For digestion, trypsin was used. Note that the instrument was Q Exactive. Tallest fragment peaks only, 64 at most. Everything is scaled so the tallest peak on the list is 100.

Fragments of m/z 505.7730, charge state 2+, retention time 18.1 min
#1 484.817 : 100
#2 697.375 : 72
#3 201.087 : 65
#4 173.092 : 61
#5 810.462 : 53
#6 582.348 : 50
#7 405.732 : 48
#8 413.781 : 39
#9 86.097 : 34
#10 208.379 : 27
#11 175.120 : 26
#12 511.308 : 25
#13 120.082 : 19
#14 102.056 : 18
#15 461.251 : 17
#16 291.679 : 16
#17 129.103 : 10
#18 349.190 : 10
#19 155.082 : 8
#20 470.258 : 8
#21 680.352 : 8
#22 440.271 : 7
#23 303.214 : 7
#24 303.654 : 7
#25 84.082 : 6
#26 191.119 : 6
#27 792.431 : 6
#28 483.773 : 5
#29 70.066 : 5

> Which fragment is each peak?
y1 (175.120) | y2 (303.214) | y3 (440.271) | y4 (511.308) | y5 (582.348) | y5(2+) (291.679) | y6 (697.375) | y6(2+) (349.190) | y7 (810.462) | y7(2+) (405.732) | y8(2+) (470.258) | b2 (201.087) | y6-NH3 (680.352) | y8-H2O(2+) (461.251) | a2 (173.092) | Imm-K-NH3 (84.082) | Imm-L/I (86.097) | Imm-E (102.056)

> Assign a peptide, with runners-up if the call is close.
AELDAAHKR
Posterior probability: 0.99
Other possibilities: none in contention

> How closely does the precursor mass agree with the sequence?
Since the calculated m/z is 505.7725, the error works out to +0.9 ppm.